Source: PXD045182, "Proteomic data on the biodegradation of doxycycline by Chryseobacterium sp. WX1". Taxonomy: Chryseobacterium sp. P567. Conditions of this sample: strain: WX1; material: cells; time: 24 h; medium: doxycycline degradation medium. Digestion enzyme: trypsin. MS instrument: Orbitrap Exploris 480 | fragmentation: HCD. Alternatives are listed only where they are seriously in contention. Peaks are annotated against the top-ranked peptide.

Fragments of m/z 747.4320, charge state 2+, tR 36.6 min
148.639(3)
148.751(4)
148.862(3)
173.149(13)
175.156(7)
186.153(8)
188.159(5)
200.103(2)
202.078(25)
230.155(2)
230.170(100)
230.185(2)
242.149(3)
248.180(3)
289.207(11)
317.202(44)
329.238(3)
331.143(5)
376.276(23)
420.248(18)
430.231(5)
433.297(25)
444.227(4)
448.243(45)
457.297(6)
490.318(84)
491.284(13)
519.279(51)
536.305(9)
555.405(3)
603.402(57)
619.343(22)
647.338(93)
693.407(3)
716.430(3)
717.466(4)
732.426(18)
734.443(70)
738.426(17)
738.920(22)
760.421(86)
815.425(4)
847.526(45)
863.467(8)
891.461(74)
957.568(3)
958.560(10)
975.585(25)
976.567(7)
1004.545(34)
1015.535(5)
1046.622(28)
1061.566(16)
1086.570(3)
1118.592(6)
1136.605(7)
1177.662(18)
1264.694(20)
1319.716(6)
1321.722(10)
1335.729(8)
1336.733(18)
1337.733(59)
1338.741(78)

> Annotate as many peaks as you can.
mz,ion
376.28,y1+ +K(+229.16)
433.30,y2+ +G
490.32,y3+ +G
603.40,y4+ +L
734.44,y5+ +M
847.53,y6+ +L
975.59,y7+ +Q
1046.62,y8+ +A
1177.66,y9+ +M
317.20,b1+ +(+229.16)-S
448.24,b2+ +M
519.28,b3+ +A
647.34,b4+ +Q
760.42,b5+ +L
891.46,b6+ +M
1004.55,b7+ +L
1061.57,b8+ +G
1118.59,b9+ +G
958.56,y7-NH3+
430.23,b2-H2O+
289.21,a1+
420.25,a2+
491.28,a3+
619.34,a4+
732.43,a5+
863.47,a6+
738.43,precursor-H2O++
738.92,precursor-NH3++
200.10,int(AQ)
242.15,int(QL)
331.14,int(MAQ)
444.23,int(MAQL)
230.17,tag ion

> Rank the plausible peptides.
(+229.16)-SMAQLMLGGK(+229.16) (99%)

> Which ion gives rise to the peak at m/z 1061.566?
For m/z 1061.566, the assignment is b8+: the first 8 residues (SMAQLMLG), charge 1+.